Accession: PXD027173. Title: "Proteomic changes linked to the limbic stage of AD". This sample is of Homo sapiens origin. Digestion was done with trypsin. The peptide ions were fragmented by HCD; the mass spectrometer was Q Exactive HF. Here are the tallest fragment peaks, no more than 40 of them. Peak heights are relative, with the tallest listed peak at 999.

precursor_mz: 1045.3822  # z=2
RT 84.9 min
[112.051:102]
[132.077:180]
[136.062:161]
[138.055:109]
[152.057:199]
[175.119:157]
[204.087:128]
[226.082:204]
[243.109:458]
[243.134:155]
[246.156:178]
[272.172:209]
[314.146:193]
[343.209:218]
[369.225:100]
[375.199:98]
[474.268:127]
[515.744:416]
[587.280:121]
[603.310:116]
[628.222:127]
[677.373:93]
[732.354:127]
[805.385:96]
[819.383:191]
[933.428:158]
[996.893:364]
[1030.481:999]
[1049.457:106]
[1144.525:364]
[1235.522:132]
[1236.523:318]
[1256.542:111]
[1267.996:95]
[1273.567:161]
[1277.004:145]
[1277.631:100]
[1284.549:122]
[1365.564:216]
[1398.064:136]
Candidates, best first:
1) GAGDT(+79.97)DEEGEEDAFEDAPR, 0.90
Chemical formula: C80H117N22O42P; Theoretical neutral mass: 2088.7433 Da; Error: +3.1 ppm; Share of listed intensity explained: 15%; Protein: Formin-2 (FMN2, Q9NZ56); Location: 341-359; Taxon: Homo sapiens
Assignments: y1 175.119; y2 272.172; y3 343.209; y5 587.280; y7 805.385; y9 1049.457; y11 1235.522; b7-H3PO4 628.222